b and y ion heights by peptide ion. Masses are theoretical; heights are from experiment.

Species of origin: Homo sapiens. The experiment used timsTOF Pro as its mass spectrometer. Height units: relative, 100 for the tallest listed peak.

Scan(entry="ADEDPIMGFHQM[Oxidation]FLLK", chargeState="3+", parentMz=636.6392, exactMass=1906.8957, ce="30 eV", peaks=[(431.141, 46.3, "b4"), (466.755, 84.6, "y7(2+)"), (634.320, 67.6, "y10(2+)"), (690.862, 100.0, "y11(2+)"), (739.388, 75.0, "y12(2+)"), (795.443, 37.5, "y6"), (796.902, 88.2, "y13(2+)"), (829.340, 65.4, "b8"), (861.423, 69.9, "y14(2+)"), (932.502, 47.8, "y7"), (1136.592, 15.4, "y9")])

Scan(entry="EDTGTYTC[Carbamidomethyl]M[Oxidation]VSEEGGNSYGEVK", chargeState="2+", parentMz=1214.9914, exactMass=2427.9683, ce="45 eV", peaks=[(375.224, 95.1, "y3"), (432.245, 73.2, "y4"), (504.194, 74.4, "b5"), (595.309, 47.6, "y5"), (667.257, 100.0, "b6"), (768.305, 86.6, "b7"), (910.427, 85.4, "y9"), (1039.469, 97.6, "y10"), (1075.371, 14.6, "b9"), (1255.544, 98.8, "y12")])

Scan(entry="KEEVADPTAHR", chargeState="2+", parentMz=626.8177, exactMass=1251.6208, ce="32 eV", peaks=[(484.263, 87.7, "y4"), (486.256, 100.0, "b4"), (557.293, 11.3, "b5"), (581.315, 94.3, "y5"), (672.320, 99.1, "b6"), (696.342, 43.4, "y6"), (767.379, 91.5, "y7"), (866.448, 55.7, "y8"), (995.490, 60.4, "y9"), (1124.533, 47.2, "y10")])

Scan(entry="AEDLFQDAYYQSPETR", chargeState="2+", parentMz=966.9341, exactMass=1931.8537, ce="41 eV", peaks=[(316.114, 52.6, "b3"), (429.198, 51.8, "b4"), (502.262, 100.0, "y4"), (576.266, 49.1, "b5"), (589.294, 71.0, "y5"), (704.325, 43.8, "b6"), (717.353, 50.0, "y6"), (819.352, 61.4, "b7"), (880.416, 43.0, "y7"), (1043.479, 40.4, "y8"), (1114.516, 57.0, "y9"), (1229.543, 74.6, "y10"), (1357.602, 51.8, "y11")])

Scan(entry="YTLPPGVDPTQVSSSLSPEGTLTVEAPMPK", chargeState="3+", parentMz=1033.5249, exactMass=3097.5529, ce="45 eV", peaks=[(244.166, 80.6, "y2"), (472.259, 45.1, "y4"), (475.255, 14.6, "b4"), (543.296, 100.0, "y5"), (629.329, 46.5, "b6"), (672.339, 41.7, "y6"), (685.355, 95.1, "y13(2+)"), (728.398, 69.4, "b7"), (728.871, 64.6, "y14(2+)"), (771.407, 34.7, "y7"), (843.425, 16.0, "b8"), (872.445, 30.6, "y17(2+)"), (872.455, 41.0, "y8"), (985.539, 38.2, "y9"), (1029.525, 66.7, "y20(2+)"), (1086.586, 51.4, "y10"), (1143.608, 32.6, "y11"), (1169.584, 34.7, "b11"), (1355.684, 21.5, "b13"), (1361.186, 55.6, "y27(2+)"), (1369.703, 54.2, "y13"), (1456.735, 30.6, "y14"), (1529.748, 77.1, "b15")])

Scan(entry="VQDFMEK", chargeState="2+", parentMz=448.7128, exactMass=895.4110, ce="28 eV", peaks=[(276.155, 58.7, "y2"), (343.161, 45.9, "b3"), (407.196, 49.5, "y3"), (554.264, 100.0, "y4"), (669.291, 51.6, "y5"), (797.350, 29.4, "y6")])

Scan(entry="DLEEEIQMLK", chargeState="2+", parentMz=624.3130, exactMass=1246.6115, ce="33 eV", peaks=[(358.161, 59.3, "b3"), (391.237, 52.5, "y3"), (519.296, 82.2, "y4"), (616.246, 56.8, "b5"), (632.380, 76.3, "y5"), (761.423, 39.0, "y6"), (890.465, 46.6, "y7"), (988.429, 100.0, "b8"), (1019.508, 58.5, "y8")])

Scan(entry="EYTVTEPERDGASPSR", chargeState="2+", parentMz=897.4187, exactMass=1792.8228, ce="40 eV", peaks=[(394.161, 57.8, "b3"), (493.229, 94.4, "b4"), (574.294, 92.2, "y6"), (689.321, 100.0, "y7"), (845.422, 70.0, "y8"), (1105.516, 60.0, "b9"), (1220.543, 48.9, "b10")])